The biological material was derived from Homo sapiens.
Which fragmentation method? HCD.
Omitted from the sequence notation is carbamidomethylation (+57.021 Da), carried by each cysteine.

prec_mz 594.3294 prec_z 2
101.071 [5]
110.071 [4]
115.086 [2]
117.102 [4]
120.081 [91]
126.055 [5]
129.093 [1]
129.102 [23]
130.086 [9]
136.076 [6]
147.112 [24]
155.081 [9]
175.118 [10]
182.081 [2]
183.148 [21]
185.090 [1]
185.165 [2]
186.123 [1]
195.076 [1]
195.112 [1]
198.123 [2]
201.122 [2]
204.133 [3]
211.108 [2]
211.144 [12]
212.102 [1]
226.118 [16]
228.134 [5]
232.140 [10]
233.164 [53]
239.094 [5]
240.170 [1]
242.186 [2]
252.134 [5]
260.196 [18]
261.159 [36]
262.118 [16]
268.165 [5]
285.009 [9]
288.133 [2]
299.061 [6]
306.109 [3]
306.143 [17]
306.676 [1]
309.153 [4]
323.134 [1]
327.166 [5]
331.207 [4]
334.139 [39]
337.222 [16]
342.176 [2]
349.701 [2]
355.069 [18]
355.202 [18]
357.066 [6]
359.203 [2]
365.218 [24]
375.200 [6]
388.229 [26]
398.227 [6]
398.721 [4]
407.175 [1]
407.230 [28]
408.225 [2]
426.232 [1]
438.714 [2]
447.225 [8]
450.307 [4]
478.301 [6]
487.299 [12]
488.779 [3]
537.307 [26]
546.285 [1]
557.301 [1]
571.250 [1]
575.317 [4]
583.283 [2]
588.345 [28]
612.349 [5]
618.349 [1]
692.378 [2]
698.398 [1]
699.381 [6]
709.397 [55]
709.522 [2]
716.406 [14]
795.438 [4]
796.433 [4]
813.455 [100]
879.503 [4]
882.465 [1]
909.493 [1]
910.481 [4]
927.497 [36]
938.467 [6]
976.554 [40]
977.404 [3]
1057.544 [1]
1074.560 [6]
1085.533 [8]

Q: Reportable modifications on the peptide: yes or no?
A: The answer is no.

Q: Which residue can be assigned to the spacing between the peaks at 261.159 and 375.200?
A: The spacing of 114.041 matches asparagine (N), whose residue mass is 114.043.

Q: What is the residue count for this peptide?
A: 11 residues.

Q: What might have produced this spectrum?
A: IFNPQTVGVGR (prob. 99%)

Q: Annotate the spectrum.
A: y1+ 175.118; y2+ 232.140; y3+ 331.207; y4+ 388.229; y5+ 487.299; y6+ 588.345; y7+ 716.406; y8+ 813.455; y8++ 407.230; y9+ 927.497; y10+ 1074.560; b2+ 261.159; b3+ 375.200; y7-H2O+ 698.398; y7-NH3+ 699.381; y7-H2O++ 349.701; y8-H2O+ 795.438; y8-NH3+ 796.433; y8-H2O++ 398.227; y8-NH3++ 398.721; y9-H2O+ 909.493; y10-NH3+ 1057.544; b5-NH3+ 583.283; a2+ 233.164; PQ-CO internal 198.123; TV internal 201.122; NP internal 212.102; PQ internal 226.118; FN internal 262.118; PQT-H2O internal 309.153; PQT internal 327.166; PQTV internal 426.232; Imm-Q 101.071; Imm-F 120.081

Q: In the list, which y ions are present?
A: y1, y2, y3, y4, y5, y6, y7, y8, y9 and y10.

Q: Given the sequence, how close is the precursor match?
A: Referenced to the computed m/z of 594.3302, the error is -1.4 ppm.

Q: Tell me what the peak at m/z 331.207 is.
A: It is y3+ at m/z 331.207: the last 3 residues (VGR), charge 1+.

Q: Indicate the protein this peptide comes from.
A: Sorting nexin-12 (SNX12, Q9UMY4), residues 34 to 44.